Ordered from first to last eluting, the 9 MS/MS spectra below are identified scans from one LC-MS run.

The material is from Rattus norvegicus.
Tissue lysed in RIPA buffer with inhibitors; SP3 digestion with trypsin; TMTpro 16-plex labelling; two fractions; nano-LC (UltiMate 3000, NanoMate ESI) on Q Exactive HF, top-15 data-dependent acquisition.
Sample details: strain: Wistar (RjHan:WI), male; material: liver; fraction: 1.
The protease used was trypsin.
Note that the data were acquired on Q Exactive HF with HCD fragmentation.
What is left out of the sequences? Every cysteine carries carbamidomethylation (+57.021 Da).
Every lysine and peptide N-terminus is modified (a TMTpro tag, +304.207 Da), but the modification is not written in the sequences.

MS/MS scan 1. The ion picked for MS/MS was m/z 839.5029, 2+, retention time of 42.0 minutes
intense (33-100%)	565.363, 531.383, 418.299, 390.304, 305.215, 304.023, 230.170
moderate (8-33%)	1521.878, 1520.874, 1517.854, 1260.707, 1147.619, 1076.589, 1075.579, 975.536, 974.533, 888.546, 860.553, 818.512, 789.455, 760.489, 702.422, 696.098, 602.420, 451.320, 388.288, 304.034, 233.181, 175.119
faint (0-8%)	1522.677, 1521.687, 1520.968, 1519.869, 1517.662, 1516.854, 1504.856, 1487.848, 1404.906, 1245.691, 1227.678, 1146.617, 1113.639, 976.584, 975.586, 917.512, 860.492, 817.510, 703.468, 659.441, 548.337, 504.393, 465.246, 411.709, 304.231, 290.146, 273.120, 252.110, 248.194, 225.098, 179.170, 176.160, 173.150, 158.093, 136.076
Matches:
- ILATGGASHNK via the M+1 peak (confidence 0.99)
Explained intensity: 62% | Observed mass: 1676.991 Da (M+1 peak)
Peaks accounted for: internal SH at 225.10 | internal HN at 252.11 | internal GGAS at 273.12 | whole tag at 305.22 | a1 at 390.30 | b1 at 418.30 | y1 at 451.32 | b2 at 531.38 | y2-NH3 at 548.34 | y2 at 565.36 | b3 at 602.42 | y3 at 702.42 | b4 at 703.47 | b5 at 760.49 | y4 at 789.46 | b6 at 817.51 | b6 M+1 at 818.51 | y5 at 860.49 | a7 at 860.55 | b7 at 888.55 | y6 at 917.51 | y7 at 974.53 | y7 M+1 at 975.54 | b8 at 975.59 | b8 M+1 at 976.58 | y8 at 1075.58 | y8 M+1 at 1076.59 | y9 at 1146.62 | y9 M+1 at 1147.62

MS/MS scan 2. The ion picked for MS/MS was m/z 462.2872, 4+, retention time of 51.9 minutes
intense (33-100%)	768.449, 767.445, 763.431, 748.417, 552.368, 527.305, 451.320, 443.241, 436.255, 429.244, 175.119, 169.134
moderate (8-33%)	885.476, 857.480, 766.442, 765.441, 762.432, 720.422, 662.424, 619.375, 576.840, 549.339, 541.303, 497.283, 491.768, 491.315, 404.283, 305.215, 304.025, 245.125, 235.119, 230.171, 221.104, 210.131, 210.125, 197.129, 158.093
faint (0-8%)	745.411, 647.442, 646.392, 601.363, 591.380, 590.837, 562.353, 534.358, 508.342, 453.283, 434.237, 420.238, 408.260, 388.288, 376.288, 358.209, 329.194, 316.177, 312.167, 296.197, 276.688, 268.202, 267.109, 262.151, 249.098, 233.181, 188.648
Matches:
- VSQEHPVVLTK via the M+1 peak (confidence 0.90)
Explained intensity: 53% | Observed mass: 1845.120 Da (M+1 peak)
Peaks accounted for: internal PV-CO at 169.13 | internal PV at 197.13 | internal HP at 235.12 | internal EH-H2O at 249.10 | internal EH at 267.11 | y2 2+ at 276.69 | internal PVV at 296.20 | whole tag at 305.22 | a1 at 376.29 | b1 at 404.28 | b5-H2O 2+ at 434.24 | b5 2+ at 443.24 | y1 at 451.32 | b2 at 491.32 | b6 2+ at 491.77 | y2-H2O at 534.36 | b7 2+ at 541.30 | y2 at 552.37 | b8 2+ at 590.84 | a3 at 591.38 | b3-H2O at 601.36 | b3 at 619.38 | y3-H2O at 647.44 | a4 at 720.42 | b4 at 748.42 | a5 at 857.48 | b5 at 885.48

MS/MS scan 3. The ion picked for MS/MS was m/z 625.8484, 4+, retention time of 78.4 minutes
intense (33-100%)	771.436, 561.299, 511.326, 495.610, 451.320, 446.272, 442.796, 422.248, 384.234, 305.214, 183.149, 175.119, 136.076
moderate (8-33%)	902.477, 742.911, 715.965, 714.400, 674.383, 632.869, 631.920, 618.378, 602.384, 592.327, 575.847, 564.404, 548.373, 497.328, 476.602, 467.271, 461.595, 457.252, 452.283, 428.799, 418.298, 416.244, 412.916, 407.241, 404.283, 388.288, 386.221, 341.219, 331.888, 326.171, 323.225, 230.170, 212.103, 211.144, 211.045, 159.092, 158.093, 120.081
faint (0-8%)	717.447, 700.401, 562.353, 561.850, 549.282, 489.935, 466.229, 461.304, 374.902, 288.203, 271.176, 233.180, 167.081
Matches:
- FKHENYGLMPLN[+0.9840]GTLR via the M+1 peak (confidence 0.90)
Explained intensity: 65% | Observed mass: 2499.364 Da (M+1 peak)
Peaks accounted for: imm F at 120.08 | imm Y at 136.08 | y1-NH3 at 158.09 | y1 at 175.12 | internal PL-CO at 183.15 | internal PL at 211.14 | y2-NH3 at 271.18 | y2 at 288.20 | whole tag at 305.21 | internal PLN[+0.9840] at 326.17 | b3 3+ at 341.22 | b4 3+ at 384.23 | y7 2+ at 386.22 | b5 3+ at 422.25 | b2 2+ at 442.80 | y4 at 446.27 | b1 at 452.28 | b6 3+ at 476.60 | b7 3+ at 495.61 | b3 2+ at 511.33 | y5 at 561.30 | b4 2+ at 575.85 | b5 2+ at 632.87 | y6 at 674.38 | b6 2+ at 714.40 | b7 2+ at 742.91 | y7 at 771.44 | y8 at 902.48

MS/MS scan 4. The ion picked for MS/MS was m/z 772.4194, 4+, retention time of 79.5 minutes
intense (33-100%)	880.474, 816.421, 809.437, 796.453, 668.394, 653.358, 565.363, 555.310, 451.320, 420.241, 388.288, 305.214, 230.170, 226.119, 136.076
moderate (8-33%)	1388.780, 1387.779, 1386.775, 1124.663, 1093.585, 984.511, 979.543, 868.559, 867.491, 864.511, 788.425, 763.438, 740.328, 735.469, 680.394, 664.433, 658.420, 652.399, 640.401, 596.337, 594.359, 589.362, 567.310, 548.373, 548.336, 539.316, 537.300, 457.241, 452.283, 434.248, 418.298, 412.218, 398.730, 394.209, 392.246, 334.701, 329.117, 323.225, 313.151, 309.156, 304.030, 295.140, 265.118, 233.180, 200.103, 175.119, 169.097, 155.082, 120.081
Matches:
- SYLQAQASPGATPQKPLPQSVM[+15.9949]Y (confidence 0.90)
Explained intensity: 34% | Observed mass: 3085.648 Da | Peptide ends: one end was not made by the enzyme
Peaks accounted for: imm Y at 136.08 | internal PGA at 226.12 | y2-CH4SO at 265.12 | internal PQS-H2O at 295.14 | whole tag at 305.21 | internal PQS at 313.15 | y2 at 329.12 | b1 at 392.25 | internal PQSV at 412.22 | b2-H2O at 537.30 | b2 at 555.31 | a3 at 640.40 | internal PQK at 658.42 | b3 at 668.39 | y6 at 740.33 | b4 at 796.45 | b5 at 867.49 | internal PQKPL at 868.56

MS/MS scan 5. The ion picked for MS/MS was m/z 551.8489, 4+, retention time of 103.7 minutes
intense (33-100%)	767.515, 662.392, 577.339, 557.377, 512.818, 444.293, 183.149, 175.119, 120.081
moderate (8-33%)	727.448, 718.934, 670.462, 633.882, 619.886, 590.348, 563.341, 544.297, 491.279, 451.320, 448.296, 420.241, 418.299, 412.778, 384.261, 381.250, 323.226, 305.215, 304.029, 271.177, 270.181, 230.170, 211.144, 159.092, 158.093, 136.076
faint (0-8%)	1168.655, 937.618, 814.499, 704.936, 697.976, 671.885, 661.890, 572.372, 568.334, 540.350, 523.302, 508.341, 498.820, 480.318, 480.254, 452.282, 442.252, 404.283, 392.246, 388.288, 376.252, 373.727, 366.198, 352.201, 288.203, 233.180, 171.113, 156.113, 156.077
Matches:
- SKAEELGLPILGVLR via the M+1 peak (confidence 0.99)
Explained intensity: 69% | Observed mass: 2203.366 Da (M+1 peak)
Peaks accounted for: y1-NH3 at 158.09 | internal LG at 171.11 | y1 at 175.12 | internal LP-CO at 183.15 | internal LP at 211.14 | internal LGV at 270.18 | y2-NH3 at 271.18 | y2 at 288.20 | whole tag at 305.22 | internal LGLP at 381.25 | y7 2+ at 384.26 | b1 at 392.25 | b2 2+ at 412.78 | y4 at 444.29 | b3 2+ at 448.30 | internal PILGV at 480.32 | b4 2+ at 512.82 | y5-NH3 at 540.35 | y5 at 557.38 | b5-H2O 2+ at 568.33 | b5 2+ at 577.34 | b6 2+ at 633.88 | b7 2+ at 662.39 | y6 at 670.46 | b8 2+ at 718.93 | y7 at 767.52 | y9 at 937.62

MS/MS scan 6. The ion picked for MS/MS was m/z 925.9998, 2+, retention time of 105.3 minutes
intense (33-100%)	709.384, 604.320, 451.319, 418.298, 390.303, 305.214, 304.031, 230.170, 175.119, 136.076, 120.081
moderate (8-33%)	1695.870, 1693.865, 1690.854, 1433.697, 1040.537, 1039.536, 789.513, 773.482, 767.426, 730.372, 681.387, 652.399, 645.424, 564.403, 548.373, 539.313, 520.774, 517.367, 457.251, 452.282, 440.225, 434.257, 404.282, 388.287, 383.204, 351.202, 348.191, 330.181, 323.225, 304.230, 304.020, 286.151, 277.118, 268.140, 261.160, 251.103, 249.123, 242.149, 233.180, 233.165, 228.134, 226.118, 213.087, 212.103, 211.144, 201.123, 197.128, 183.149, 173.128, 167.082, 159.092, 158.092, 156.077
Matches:
- LVQQMLNDFGPQR via the M+1 peak (confidence 0.95)
Explained intensity: 38% | Observed mass: 1849.985 Da (M+1 peak)
Peaks accounted for: imm F at 120.08 | y1-NH3 at 158.09 | y1 at 175.12 | y2-NH3 at 286.15 | whole tag at 305.21 | y3-NH3 at 383.20 | a1 at 390.30 | b1 at 418.30 | y4-NH3 at 440.23 | y4 at 457.25 | b2 at 517.37 | y5 at 604.32 | b3 at 645.42 | b4 at 773.48

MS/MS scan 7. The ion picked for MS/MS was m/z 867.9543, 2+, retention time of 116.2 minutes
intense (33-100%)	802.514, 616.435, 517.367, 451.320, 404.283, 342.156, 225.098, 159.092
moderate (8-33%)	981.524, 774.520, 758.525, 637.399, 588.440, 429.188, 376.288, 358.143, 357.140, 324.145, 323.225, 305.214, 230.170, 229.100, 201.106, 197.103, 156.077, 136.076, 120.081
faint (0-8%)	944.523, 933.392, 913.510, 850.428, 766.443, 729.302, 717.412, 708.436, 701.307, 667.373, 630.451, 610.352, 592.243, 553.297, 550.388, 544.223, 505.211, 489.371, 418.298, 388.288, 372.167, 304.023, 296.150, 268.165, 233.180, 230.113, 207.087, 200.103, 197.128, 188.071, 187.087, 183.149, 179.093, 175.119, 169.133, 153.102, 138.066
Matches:
- VLVWPMEFSHW (confidence 0.99)
Explained intensity: 71% | Observed mass: 1733.894 Da | Peptide ends: one end was not made by the enzyme
Peaks accounted for: imm F at 120.08 | imm W at 159.09 | y1-H2O at 187.09 | internal SH-CO at 197.10 | internal PM-CO at 201.11 | internal SH-H2O at 207.09 | internal SH at 225.10 | internal PM at 229.10 | whole tag at 305.21 | y2-H2O at 324.15 | y2 at 342.16 | internal PME at 358.14 | internal FSH at 372.17 | a1 at 376.29 | b1 at 404.28 | y3 at 429.19 | a2 at 489.37 | internal PMEF at 505.21 | b2 at 517.37 | internal WPME at 544.22 | a3 at 588.44 | internal PMEFS at 592.24 | b3 at 616.44 | internal PMEFSH at 729.30 | a4 at 774.52 | b4 at 802.51 | y7 at 933.39

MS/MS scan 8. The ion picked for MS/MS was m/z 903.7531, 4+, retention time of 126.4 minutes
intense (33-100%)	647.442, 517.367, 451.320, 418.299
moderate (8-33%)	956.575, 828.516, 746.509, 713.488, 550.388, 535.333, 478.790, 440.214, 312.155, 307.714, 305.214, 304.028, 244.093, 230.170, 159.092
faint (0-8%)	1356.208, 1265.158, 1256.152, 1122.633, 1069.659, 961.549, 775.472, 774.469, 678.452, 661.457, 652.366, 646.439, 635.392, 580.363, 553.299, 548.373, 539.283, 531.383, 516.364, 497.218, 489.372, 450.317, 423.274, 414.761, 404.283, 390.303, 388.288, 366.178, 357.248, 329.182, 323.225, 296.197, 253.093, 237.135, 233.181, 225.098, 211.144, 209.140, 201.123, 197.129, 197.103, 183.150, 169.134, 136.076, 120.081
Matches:
- LVPVDQIVTLMLDHMTDTSNISHVPVK via the M+1 peak (confidence 0.90)
Explained intensity: 73% | Observed mass: 3610.983 Da (M+1 peak)
Peaks accounted for: internal VP-CO at 169.13 | internal SH-CO at 197.10 | internal VP at 197.13 | internal VT at 201.12 | internal HV-CO at 209.14 | internal SH at 225.10 | internal HV at 237.14 | internal DQ at 244.09 | internal DH at 253.09 | internal VPV at 296.20 | whole tag at 305.21 | internal PVD at 312.16 | internal LDH at 366.18 | a1 at 390.30 | b1 at 418.30 | internal PVDQ at 440.21 | y1 at 451.32 | a2 at 489.37 | internal MLDH at 497.22 | b2 at 517.37 | y2 at 550.39 | internal PVDQI at 553.30 | y3 at 647.44 | internal PVDQIV at 652.37 | b4 at 713.49 | y4 at 746.51 | b5 at 828.52 | b6 at 956.58 | b7 at 1069.66 | b20-NH3 2+ at 1256.15 | b22-NH3 2+ at 1356.21

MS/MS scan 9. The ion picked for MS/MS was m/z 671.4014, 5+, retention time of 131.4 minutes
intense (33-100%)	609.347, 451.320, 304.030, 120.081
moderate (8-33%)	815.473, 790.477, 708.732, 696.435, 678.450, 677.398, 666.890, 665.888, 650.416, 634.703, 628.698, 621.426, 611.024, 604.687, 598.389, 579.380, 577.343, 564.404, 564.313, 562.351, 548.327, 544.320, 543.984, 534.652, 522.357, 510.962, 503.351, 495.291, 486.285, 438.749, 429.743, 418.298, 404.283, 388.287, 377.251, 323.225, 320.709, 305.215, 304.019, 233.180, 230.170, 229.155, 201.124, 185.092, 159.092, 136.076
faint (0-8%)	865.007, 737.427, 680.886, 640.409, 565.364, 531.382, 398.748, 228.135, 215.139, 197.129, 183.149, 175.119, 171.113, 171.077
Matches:
- VVHLLNDQHLGVVTAATSLITTLAQK via the M+2 peak (confidence 0.99)
Explained intensity: 32% | Observed mass: 3351.971 Da (M+2 peak)
Peaks accounted for: whole tag at 305.22 | b3 2+ at 320.71 | b4 2+ at 377.25 | b1 at 404.28 | y1 at 451.32 | b2 at 503.35 | b11 3+ at 510.96 | b12 3+ at 543.98 | b12 3+ M+1 at 544.32 | b7 2+ at 548.33 | y2-NH3 at 562.35 | y2 at 579.38 | b3 at 640.41 | y3 at 650.42 | b9 2+ at 680.89 | b10 2+ at 737.43 | b12 2+ at 815.47 | b13 2+ at 865.01